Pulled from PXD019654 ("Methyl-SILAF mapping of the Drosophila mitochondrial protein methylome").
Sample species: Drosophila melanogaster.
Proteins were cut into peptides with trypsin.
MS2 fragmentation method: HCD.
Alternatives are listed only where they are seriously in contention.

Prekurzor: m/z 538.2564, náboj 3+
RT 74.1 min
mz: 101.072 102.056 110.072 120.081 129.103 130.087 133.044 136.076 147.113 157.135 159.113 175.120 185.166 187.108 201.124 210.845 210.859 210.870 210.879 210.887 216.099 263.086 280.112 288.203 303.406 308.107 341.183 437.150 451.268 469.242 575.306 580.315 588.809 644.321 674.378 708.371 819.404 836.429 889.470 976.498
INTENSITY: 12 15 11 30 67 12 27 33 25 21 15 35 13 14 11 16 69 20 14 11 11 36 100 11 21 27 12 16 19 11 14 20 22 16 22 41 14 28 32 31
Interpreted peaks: {"a2": 280.112, "y5": 708.371, "y1": 175.120, "imm Y": 136.076, "imm F": 120.081, "y6": 836.429, "a1": 133.044, "b2": 308.107, "y9++": 588.809, "y4": 580.315, "y3": 451.268, "y10-H2O++": 644.321, "b3": 437.150, "imm E": 102.056, "y6-NH3": 819.404, "imm Q": 101.072, "int(PDK)": 341.183, "int(PDKQ)": 469.242, "y2": 288.203}
Ranked matches:
  C(cam)FEPDKQQEYLR - secure
Elemental formula: C70H105N19O23S
Mass error: +7.6 ppm
Intensity explained: 50%
Backbone bonds with an ion: 8 of 11
Neutral mass: 1611.747 Da